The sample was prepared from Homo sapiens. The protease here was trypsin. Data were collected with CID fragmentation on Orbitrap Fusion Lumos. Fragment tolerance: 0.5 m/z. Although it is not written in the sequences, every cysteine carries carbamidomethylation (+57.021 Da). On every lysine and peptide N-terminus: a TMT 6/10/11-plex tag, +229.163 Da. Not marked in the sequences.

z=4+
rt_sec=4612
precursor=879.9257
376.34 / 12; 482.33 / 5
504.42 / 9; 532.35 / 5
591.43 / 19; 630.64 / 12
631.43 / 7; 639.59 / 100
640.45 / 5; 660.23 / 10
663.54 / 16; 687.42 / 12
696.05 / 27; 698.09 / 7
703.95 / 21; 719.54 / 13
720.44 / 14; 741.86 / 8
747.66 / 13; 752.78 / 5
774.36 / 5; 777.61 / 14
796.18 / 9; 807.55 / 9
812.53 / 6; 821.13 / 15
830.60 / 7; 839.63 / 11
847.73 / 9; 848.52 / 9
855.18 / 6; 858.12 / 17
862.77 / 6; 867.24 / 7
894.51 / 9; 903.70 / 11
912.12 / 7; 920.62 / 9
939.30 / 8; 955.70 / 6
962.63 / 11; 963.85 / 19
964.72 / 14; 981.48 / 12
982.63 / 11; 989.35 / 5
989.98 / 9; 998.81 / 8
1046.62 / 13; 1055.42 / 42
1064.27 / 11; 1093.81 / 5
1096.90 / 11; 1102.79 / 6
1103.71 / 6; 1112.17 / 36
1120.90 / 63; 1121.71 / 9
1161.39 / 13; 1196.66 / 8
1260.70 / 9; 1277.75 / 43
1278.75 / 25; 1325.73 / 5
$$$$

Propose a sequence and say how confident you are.
1. SSQSTSSSSQENNSAQSSLLPSMNEQSQK | near certain

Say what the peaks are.
| m/z | ion |
|---|---|
| 376.34 | y1 |
| 504.42 | y2 |
| 532.35 | b3 |
| 591.43 | y3 |
| 639.59 | y9²⁺ |
| 663.54 | b11²⁺ |
| 696.05 | y10²⁺ |
| 719.54 | y4 |
| 720.44 | b5 |
| 796.18 | y12²⁺ |
| 807.55 | b6 |
| 821.13 | b14²⁺ |
| 839.63 | y13²⁺ |
| 848.52 | y5 |
| 894.51 | b7 |
| 903.70 | y14²⁺ |
| 920.62 | b16²⁺ |
| 939.30 | y15²⁺ |
| 962.63 | y6 |
| 963.85 | b17²⁺ |
| 981.48 | b8 |
| 1055.42 | b19-H2O²⁺ |
| 1064.27 | b19²⁺ |
| 1096.90 | y18²⁺ |
| 1120.90 | b20²⁺ |
| 1161.39 | y19²⁺ |
| 1196.66 | b10 |
| 1260.70 | y9-NH3 |
| 1277.75 | y9 |
| 1278.75 | y9 M+1 |
| 1325.73 | b11 |

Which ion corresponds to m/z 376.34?
m/z 376.34 is labelled y1, which refers to the last residue (K), charge 1+.